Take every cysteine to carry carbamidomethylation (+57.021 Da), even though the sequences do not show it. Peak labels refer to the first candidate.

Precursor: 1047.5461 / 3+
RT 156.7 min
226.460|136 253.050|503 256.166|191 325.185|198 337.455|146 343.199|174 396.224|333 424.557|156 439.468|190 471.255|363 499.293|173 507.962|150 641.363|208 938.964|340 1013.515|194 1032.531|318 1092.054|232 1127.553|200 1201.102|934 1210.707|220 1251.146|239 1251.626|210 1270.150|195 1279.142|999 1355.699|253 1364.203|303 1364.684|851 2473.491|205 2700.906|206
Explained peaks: 1032.531 -> y9 | 1092.054 -> y20++ | 1127.553 -> y21++ +A | 1201.102 -> y22++ +F | 1279.142 -> y24++ +GV | 1364.203 -> y26++ +GL | 256.166 -> b2 +[Carbamyl]-VL | 343.199 -> b3 +S | 471.255 -> b5 +AG | 641.363 -> b7 +LG | 1270.150 -> y24-H2O++ | 1355.699 -> y26-NH3++ | 325.185 -> b3-H2O | 396.224 -> b4-H2O
Call: [Carbamyl]-VLSAGLGVFASAFDIDSSLSKPTSDDTLKR [40%]
Precursor neutral mass: 3139.616 Da

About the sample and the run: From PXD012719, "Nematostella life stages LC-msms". The sample was sourced from Nematostella vectensis. Digest: trypsin. Fragmentation was carried out by HCD, with Q Exactive as the instrument.